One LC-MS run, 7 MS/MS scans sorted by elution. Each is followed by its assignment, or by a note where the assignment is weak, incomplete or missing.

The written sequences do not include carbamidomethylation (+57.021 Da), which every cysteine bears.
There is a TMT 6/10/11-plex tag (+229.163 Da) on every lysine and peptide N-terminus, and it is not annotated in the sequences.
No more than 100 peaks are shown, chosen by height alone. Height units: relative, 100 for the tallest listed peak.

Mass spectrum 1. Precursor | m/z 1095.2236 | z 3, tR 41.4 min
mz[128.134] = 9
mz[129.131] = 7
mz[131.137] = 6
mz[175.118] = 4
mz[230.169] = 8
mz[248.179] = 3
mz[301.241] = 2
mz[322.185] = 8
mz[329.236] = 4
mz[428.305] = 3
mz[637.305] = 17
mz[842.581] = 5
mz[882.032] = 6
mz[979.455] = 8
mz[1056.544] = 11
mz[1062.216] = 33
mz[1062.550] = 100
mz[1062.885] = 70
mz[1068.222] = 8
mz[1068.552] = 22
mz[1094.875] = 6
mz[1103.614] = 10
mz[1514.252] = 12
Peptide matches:
  VVGKPAQLGTQRS[+79.9663]QEADVQDWEFR with an M+1 precursor	medium, 65%
  VVGKPAQLGT[+79.9663]QRSQEADVQDWEFR with an M+1 precursor	very low, 20%
The site of the modification is ambiguous.
Precursor neutral mass: 3282.649 Da (M+1 peak)
Annotated peaks (first sequence):
128.13  reporter ion
129.13  reporter ion
131.14  reporter ion
175.12  y(1)
230.17  cleaved tag
301.24  a(1)
322.19  y(2)
329.24  b(1)
428.31  b(2)
637.31  y(4)
842.58  b(4)
882.03  b(13)-H3PO4^2
979.46  y(7)
1103.61  b(17)-H3PO4^2

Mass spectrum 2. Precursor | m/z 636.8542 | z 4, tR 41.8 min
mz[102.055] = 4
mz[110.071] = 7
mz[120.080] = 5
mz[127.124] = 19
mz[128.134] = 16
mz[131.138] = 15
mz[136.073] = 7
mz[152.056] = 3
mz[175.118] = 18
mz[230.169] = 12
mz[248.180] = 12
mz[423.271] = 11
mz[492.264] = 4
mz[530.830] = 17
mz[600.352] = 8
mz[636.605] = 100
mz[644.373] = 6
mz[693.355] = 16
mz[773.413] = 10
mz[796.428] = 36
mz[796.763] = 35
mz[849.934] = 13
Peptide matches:
  EQLLEREEEIAELKAER with an M+1 precursor	fairly high, 90%
Mods: only the fixed ones | Share of listed intensity explained: 66% | Backbone bonds with an ion: 6 of 16 | Precursor neutral mass: 2543.388 Da (M+1 peak) | Order not shown by the fragments: E1-L3, L4-R6, I10-E12, L13-E16
Annotated peaks:
102.06  imm(E)
127.12  reporter ion
128.13  reporter ion
131.14  reporter ion
175.12  y(1)
230.17  cleaved tag
423.27  y(5)^2
600.35  b(3)
636.61  parent^4
644.37  y(9)^2
693.36  b(9)^2
773.41  y(11)^2
849.93  b(12)^2

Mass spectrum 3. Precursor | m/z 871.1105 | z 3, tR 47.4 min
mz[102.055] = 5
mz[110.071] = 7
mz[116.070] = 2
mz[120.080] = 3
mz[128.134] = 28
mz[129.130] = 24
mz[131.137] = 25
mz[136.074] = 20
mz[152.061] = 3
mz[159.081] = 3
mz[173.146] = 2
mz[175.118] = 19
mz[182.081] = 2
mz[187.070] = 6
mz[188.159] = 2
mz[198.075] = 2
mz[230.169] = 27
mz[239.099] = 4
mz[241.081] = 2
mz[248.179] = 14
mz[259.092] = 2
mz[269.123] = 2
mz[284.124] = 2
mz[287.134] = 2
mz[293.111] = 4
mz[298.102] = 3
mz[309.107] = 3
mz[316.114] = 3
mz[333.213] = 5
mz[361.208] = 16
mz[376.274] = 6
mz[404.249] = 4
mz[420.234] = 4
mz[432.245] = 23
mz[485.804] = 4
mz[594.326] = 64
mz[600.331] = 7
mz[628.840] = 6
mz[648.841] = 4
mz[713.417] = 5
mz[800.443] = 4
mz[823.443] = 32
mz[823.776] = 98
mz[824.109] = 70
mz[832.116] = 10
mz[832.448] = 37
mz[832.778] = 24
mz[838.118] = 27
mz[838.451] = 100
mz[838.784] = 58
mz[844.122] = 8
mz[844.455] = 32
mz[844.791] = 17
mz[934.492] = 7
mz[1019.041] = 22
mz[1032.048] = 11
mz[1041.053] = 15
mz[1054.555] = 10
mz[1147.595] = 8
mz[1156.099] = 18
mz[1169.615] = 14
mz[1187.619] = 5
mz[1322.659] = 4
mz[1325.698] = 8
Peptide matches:
  MAPALSGANLTS[+79.9663]PRVPLSAYER with an M+1 precursor	fairly high, 85%
Mods: phosphorylation on S12 | Share of listed intensity explained: 51% | Backbone bonds with an ion: 8 of 21 | Precursor neutral mass: 2610.310 Da (M+1 peak) | Order not shown by the fragments: P3-A4, G7-S12, P13-R14, V15-E21
Annotated peaks:
102.06  imm(E)
128.13  reporter ion
129.13  reporter ion
131.14  reporter ion
136.07  imm(Y)
175.12  y(1)
230.17  cleaved tag
287.13  y(2)-NH3
333.21  a(1)
361.21  b(1)
404.25  a(2)
432.25  b(2)
594.33  y(10)^2
600.33  b(4)
628.84  y(11)-H3PO4^2
713.42  b(5)
800.44  b(6)
838.12  parent-H3PO4^3
838.45  parent-H3PO4^3 isotope
838.78  parent-H3PO4^3 2nd isotope
934.49  y(8)
1041.05  y(20)-H3PO4^2
1169.62  b(21)-H3PO4^2
1325.70  b(12)-H3PO4

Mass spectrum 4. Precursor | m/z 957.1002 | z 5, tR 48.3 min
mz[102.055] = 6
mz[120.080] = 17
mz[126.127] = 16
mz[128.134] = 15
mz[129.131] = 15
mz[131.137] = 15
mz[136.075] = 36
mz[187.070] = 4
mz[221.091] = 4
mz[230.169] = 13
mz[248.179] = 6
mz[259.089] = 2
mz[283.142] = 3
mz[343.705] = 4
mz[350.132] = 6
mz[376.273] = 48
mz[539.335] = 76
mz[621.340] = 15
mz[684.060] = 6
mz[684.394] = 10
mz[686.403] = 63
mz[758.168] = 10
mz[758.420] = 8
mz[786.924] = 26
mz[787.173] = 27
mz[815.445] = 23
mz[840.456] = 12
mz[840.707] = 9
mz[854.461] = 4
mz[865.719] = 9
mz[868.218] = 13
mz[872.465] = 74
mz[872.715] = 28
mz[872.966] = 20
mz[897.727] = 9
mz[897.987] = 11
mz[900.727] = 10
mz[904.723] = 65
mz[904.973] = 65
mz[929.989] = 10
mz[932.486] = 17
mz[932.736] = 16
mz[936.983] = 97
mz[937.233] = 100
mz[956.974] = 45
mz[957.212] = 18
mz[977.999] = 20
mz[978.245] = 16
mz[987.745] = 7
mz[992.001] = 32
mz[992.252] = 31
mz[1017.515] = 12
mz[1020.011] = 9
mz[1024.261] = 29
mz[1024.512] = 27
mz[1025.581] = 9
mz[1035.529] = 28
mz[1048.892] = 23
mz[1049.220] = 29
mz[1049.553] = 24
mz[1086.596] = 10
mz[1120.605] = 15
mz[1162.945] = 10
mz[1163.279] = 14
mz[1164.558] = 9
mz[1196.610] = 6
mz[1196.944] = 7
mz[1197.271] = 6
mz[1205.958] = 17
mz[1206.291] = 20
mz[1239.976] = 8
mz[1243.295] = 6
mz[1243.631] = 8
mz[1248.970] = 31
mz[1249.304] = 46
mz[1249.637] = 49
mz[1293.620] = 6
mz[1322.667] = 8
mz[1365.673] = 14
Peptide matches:
  YIDQEELNKTKPIWTRNPDDITQEEYGEFYK with an M+2 precursor	low, 50%
  YIDQEELNKTKPIWTRN[+0.9840]PDDITQEEYGEFYK with an M+1 precursor	very low, 20%
  YIDQEELN[+0.9840]KTKPIWTRNPDDITQEEYGEFYK with an M+1 precursor	very low, 10%
  YIDQEELNKTKPIWTRNPDDITQ[+0.9840]EEYGEFYK with an M+1 precursor	very low, 5%
The 1 Da shift has two readings: isotope or deamidation.
Precursor neutral mass: 4780.465 Da (M+2 peak)
Annotated peaks (first sequence):
102.06  imm(E)
120.08  imm(F)
126.13  reporter ion
128.13  reporter ion
129.13  reporter ion
131.14  reporter ion
136.08  imm(Y)
230.17  cleaved tag
343.71  y(3)^2
350.13  internal EYG
376.27  y(1)
539.34  y(2)
621.34  b(3)
684.06  b(11)^3
684.39  b(11)^3 isotope
686.40  y(3)
815.45  y(4)
854.46  y(5)-H2O
872.47  y(5)
1017.52  y(6)-H2O
1025.58  b(11)^2
1035.53  y(6)
1048.89  b(20)^3
1049.22  b(20)^3 isotope
1049.55  b(20)^3 2nd isotope
1086.60  b(21)^3
1162.95  b(23)^3
1163.28  b(23)^3 isotope
1164.56  y(7)
1205.96  b(24)^3
1206.29  b(24)^3 isotope
1248.97  b(25)^3
1249.30  b(25)^3 isotope
1249.64  b(25)^3 2nd isotope
1293.62  y(8)
1365.67  y(20)^2

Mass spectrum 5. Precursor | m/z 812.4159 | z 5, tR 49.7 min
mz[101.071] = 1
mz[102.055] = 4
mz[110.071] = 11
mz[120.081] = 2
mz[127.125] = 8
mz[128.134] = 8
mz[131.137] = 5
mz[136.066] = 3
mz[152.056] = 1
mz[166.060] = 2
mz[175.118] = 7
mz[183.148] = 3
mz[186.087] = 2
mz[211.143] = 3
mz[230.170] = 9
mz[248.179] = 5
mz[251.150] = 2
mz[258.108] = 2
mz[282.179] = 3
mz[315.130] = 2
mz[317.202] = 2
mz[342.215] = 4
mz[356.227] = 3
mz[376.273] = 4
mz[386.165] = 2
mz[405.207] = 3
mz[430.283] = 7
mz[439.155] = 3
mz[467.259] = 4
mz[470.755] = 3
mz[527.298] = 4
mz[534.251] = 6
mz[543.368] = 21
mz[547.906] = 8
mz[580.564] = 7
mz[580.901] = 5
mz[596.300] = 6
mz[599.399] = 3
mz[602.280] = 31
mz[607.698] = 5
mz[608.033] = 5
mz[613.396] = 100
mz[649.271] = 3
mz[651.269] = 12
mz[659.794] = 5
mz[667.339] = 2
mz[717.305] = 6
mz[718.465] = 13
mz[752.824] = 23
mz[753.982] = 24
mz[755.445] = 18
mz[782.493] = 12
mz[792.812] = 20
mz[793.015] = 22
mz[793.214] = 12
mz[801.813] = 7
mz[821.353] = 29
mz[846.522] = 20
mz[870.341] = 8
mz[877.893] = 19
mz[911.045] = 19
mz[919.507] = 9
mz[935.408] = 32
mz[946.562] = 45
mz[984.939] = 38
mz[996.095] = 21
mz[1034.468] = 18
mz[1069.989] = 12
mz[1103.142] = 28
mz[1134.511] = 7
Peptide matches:
  SLIPDIKPLAGQEAVVDLHADDSRIS[+79.9663]EDETER with an M+1 precursor	low, 50%
  SLIPDIKPLAGQEAVVDLHADDS[+79.9663]RISEDETER with an M+1 precursor	low, 45%
The site of the modification is ambiguous.
Precursor neutral mass: 4057.043 Da (M+1 peak)
Annotated peaks (first sequence):
101.07  imm(Q)
102.06  imm(E)
110.07  imm(H)
127.13  reporter ion
128.13  reporter ion
131.14  reporter ion
175.12  y(1)
183.15  internal IP-CO
186.09  internal GQ
211.14  internal IP
230.17  cleaved tag
251.15  internal LH
258.11  internal QE
282.18  internal PLA
315.13  internal GQE
317.20  b(1)
386.17  internal AGQE
405.21  y(3)
430.28  b(2)
439.16  internal HADD
467.26  internal PLAGQ
534.25  y(4)
543.37  b(3)
580.56  y(14)^3
580.90  y(14)^3 isotope
596.30  internal PLAGQE
602.28  y(10)-H3PO4^2
613.40  b(7)^2
649.27  y(5)
651.27  y(10)^2
659.79  y(11)-H3PO4^2
717.31  y(12)-H3PO4^2
718.47  b(9)^2
752.82  y(13)-H3PO4^2
753.98  b(10)^2
755.45  b(5)
782.49  b(11)^2
792.81  y(13)-H2O^2
801.81  y(13)^2
821.35  y(14)-H3PO4^2
846.52  b(12)^2
870.34  y(14)^2
877.89  y(15)-H3PO4^2
911.05  b(13)^2
919.51  b(22)^3
935.41  y(16)-H3PO4^2
946.56  b(14)^2
984.94  y(17)-H3PO4^2
996.10  b(15)^2
1034.47  y(18)-H3PO4^2
1069.99  y(19)-H3PO4^2
1103.14  b(17)^2
1134.51  y(20)-H3PO4^2

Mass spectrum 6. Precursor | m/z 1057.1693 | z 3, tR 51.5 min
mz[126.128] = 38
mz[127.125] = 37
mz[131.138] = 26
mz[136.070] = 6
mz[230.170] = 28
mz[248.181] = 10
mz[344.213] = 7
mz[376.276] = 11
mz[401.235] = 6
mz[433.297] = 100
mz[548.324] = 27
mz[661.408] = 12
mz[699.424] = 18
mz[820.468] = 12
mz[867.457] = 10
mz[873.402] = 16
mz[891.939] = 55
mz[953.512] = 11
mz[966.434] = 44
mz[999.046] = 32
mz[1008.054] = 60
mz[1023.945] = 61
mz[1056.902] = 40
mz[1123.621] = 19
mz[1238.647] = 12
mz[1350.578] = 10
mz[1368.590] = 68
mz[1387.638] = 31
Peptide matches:
  NGYGFVEFEDSRDADDAVYELN[+0.9840]GK	high, 99%
Mods: deamidation on N22 | Share of listed intensity explained: 68% | Backbone bonds with an ion: 12 of 23 | Precursor neutral mass: 3168.486 Da | Order not shown by the fragments: Y3-V6, E7-D10, S11-D13, A14-D15, A17-V18, Y19-E20
Annotated peaks:
126.13  reporter ion
127.13  reporter ion
131.14  reporter ion
230.17  cleaved tag
344.21  b(1)
376.28  y(1)
401.24  b(2)
433.30  y(2)
548.32  y(3)
661.41  y(4)
867.46  b(6)
873.40  b(13)^2
891.94  y(14)^2
953.51  y(6)
966.43  b(15)^2
1023.95  b(16)^2
1123.62  y(8)
1238.65  y(9)
1387.64  b(10)

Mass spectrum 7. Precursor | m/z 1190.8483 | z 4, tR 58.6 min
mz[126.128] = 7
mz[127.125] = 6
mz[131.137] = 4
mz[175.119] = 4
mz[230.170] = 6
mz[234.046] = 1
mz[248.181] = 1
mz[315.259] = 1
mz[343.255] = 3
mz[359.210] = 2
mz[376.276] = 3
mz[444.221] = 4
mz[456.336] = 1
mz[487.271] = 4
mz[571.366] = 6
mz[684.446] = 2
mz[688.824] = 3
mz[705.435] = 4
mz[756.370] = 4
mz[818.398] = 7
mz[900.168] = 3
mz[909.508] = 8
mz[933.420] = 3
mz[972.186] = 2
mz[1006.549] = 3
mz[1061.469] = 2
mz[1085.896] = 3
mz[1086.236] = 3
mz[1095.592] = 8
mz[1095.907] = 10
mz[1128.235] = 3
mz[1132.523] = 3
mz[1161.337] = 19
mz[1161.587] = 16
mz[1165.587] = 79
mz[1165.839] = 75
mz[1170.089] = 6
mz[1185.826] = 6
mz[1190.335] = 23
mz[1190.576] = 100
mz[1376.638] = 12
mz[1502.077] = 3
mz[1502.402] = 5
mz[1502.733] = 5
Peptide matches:
  ILDILGETCKSEPVKEESS[+79.9663]ELEQPFAQDTSSVGPDR with an M+2 precursor	very low, 35%
  ILDILGETCKSEPVKEES[+79.9663]SELEQPFAQDTSSVGPDR with an M+2 precursor	very low, 35%
  ILDILGETCKS[+79.9663]EPVKEESSELEQPFAQDTSSVGPDR with an M+2 precursor	very low, 5%
The site of the modification is ambiguous.
Precursor neutral mass: 4759.364 Da (M+2 peak)
Annotated peaks (first sequence):
126.13  reporter ion
127.13  reporter ion
131.14  reporter ion
175.12  y(1)
230.17  cleaved tag
315.26  a(1)
343.26  b(1)
444.22  y(4)
456.34  b(2)
571.37  b(3)
684.45  b(4)
688.82  y(13)^2
818.40  y(8)
909.51  b(12)^2
933.42  y(9)
1061.47  y(10)
1128.24  b(23)^3
1132.52  y(11)
1165.84  parent-H3PO4^4
1185.83  parent-H2O^4
1376.64  y(13)

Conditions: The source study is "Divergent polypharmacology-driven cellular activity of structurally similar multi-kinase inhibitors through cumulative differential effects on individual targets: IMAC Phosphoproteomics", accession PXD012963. The sample was sourced from Homo sapiens. The study compares two structurally related multi-kinase inhibitors, foretinib and cabozantinib, in lung cancer cells to explain their different anticancer activity. This dataset holds IMAC phosphoproteomics of H1155 cells treated with either drug or DMSO in duplicate, with all six samples combined in one TMT 6-plex pool and split into fractions. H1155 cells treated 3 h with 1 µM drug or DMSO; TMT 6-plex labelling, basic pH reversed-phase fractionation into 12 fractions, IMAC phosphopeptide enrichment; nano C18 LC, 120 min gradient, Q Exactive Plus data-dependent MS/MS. Sample details: strain: NCI-H1155; material: cells; health: lung cancer cell line; dose: 1 µM; time: 3 h; extract: IMAC phosphopeptide enrichment; tmt channels: DMSO vehicle, foretinib, cabozantinib (duplicates each). Protease for the digest: trypsin.